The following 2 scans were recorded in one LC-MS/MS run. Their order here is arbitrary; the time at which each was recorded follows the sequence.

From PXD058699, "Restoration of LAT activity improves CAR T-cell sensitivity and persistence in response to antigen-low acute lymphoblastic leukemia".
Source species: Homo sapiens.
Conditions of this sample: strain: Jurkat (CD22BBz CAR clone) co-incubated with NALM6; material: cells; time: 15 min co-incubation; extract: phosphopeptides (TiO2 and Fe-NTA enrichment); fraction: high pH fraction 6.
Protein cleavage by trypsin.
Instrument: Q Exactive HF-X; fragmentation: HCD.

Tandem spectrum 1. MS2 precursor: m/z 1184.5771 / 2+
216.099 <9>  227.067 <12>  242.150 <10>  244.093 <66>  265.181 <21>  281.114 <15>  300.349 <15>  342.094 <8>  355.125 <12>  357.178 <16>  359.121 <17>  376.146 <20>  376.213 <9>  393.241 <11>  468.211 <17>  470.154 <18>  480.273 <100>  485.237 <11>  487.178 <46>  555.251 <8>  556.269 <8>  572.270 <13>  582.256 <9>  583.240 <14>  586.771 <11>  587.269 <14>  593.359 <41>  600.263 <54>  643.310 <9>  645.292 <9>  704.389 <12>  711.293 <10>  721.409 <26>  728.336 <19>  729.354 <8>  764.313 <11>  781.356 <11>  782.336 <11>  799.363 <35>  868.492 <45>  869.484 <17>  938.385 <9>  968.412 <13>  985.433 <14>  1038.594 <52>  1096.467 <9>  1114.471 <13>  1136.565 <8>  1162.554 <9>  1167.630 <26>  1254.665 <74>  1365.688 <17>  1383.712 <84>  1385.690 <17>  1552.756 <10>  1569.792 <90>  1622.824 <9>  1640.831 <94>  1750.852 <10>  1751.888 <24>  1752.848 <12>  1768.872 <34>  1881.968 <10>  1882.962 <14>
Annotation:
265.181 y2 +NK[Label:2H(4)]
393.241 y3 +Q
480.273 y4 +S
593.359 y5 +I
721.409 y6 +Q
868.492 y7 +F
1038.594 y9 +GL
1167.630 y10 +E
1254.665 y11 +S
1383.712 y12 +E
1569.792 y13 +W
1640.831 y14 +A
1768.872 y15 +Q
1881.968 y16 +L
244.093 b2 +DQ
359.121 b3 +D
487.178 b4 +Q
600.263 b5 +L
799.363 b7 +QA
985.433 b8 +W
1114.471 b9 +E
376.213 y3-NH3
704.389 y6-NH3
1365.688 y12-H2O
1552.756 y13-NH3
1622.824 y14-H2O
1750.852 y15-H2O
1751.888 y15-NH3
227.067 b2-NH3
342.094 b3-NH3
470.154 b4-NH3
582.256 b5-H2O
583.240 b5-NH3
711.293 b6-NH3
781.356 b7-H2O
782.336 b7-NH3
968.412 b8-NH3
1096.467 b9-H2O
216.099 a2
572.270 a5
242.150 QL internal
357.178 DQL internal
485.237 QDQL internal
1882.962 y16 isotope
What it could be:
* DQDQLQAWESEGLFQISQNK[Label:2H(4)] [99%]
RT (min): 113.9

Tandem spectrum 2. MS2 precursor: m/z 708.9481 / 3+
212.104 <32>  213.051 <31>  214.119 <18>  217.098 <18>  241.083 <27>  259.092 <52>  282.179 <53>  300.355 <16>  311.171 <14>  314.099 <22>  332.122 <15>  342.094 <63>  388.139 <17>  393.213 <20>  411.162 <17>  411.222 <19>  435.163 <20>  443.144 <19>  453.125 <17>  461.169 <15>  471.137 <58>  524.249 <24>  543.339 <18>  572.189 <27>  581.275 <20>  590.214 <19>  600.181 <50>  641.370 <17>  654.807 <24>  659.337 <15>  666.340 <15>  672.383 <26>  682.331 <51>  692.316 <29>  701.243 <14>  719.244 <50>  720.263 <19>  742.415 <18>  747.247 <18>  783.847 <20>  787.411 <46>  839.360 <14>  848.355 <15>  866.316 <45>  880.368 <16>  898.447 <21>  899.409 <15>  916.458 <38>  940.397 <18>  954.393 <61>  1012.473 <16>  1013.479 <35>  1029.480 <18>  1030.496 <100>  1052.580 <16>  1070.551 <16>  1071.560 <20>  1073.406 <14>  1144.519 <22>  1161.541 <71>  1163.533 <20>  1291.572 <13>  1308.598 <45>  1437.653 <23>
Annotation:
282.179 y2 +MK[Label:2H(4)]
411.222 y3 +E
543.339 y4 +K[Label:2H(4)]
672.383 y5 +E
787.411 y6 +D
916.458 y7 +E
1030.496 y8 +N
1161.541 y9 +M
581.275 y9^2
1308.598 y10 +F
654.807 y10^2
1437.653 y11 +E
783.847 y12^2 +E
393.213 y3-H2O
898.447 y7-H2O
1012.473 y8-H2O
1013.479 y8-NH3
1144.519 y9-NH3
1291.572 y10-NH3
839.360 y13-H2O^2
940.397 y15-H3PO4^2
217.098 b2-H3PO4
332.122 b3-H3PO4
461.169 b4-H3PO4
590.214 b5-H3PO4
719.244 b6-H3PO4
866.316 b7-H3PO4
241.083 EE-H2O internal
259.092 EE internal
What it could be:
* FS[Phospho]DEEEFMNEDEK[Label:2H(4)]EMK[Label:2H(4)] [99%]
RT (min): 69.4